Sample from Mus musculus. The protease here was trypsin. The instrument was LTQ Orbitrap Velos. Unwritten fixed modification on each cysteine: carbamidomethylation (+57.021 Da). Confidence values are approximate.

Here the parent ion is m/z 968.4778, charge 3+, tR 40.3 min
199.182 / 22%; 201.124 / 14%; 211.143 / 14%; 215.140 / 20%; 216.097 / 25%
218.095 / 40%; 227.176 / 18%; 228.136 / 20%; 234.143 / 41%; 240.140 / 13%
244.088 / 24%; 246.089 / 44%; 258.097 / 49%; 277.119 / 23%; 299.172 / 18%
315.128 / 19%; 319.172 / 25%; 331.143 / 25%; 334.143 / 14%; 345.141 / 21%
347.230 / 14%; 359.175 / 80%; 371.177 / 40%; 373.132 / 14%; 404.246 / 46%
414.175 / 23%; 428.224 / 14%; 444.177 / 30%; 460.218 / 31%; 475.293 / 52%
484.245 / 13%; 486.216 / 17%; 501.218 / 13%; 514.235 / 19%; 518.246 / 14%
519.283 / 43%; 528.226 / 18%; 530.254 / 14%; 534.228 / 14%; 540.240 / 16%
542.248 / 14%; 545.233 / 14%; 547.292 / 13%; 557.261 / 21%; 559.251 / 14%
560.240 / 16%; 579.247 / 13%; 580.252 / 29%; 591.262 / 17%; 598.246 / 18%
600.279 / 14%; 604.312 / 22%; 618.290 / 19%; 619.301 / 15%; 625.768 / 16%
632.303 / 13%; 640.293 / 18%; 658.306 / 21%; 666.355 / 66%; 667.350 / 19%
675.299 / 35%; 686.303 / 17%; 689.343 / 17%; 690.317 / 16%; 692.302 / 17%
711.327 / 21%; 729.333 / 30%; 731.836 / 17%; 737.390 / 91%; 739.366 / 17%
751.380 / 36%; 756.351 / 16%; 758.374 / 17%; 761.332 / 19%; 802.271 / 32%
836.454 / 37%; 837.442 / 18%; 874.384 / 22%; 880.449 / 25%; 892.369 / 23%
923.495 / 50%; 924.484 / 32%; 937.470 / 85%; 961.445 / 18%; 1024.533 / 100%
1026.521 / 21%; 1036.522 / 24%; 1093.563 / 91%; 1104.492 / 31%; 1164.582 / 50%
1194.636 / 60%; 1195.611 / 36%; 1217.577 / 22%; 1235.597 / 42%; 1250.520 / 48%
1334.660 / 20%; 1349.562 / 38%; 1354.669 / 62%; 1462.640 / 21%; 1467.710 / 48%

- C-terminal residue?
  R (arginine).

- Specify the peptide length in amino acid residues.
  It contains 27 residues.

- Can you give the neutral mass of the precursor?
  Using (m/z − 1.00728) × 3, the mass is 2902.412 Da.

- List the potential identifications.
  1. ADQELTAYSQESIICGITSVAFSLSGR: 99%

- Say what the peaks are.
  - b3, 315.128
- y3, 319.172
- int(ICG), 331.143
- int(SQE), 345.141
- int(DQE), 373.132
- b4, 444.177
- int(DQEL), 486.216
- y5, 519.283
- b5-NH3, 540.240
- b5, 557.261
- b6-H2O, 640.293
- b6, 658.306
- y6, 666.355
- b7-H2O, 711.327
- b7, 729.333
- y7, 737.390
- y8, 836.454
- b8-H2O, 874.384
- y9, 923.495
- b9-H2O, 961.445
- y10, 1024.533
- y12, 1194.636
- y13, 1354.669

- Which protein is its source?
  Guanine nucleotide-binding protein G(I)/G(S)/G(T) subunit beta-3 (Gnb3, Q61011), residues 257 to 283.

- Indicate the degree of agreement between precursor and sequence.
  Computed m/z 968.4746, giving +3.3 ppm error.

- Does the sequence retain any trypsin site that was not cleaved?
  It has none.

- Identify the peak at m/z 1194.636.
  m/z 1194.636 is y12: the last 12 residues (GITSVAFSLSGR), charge 1+.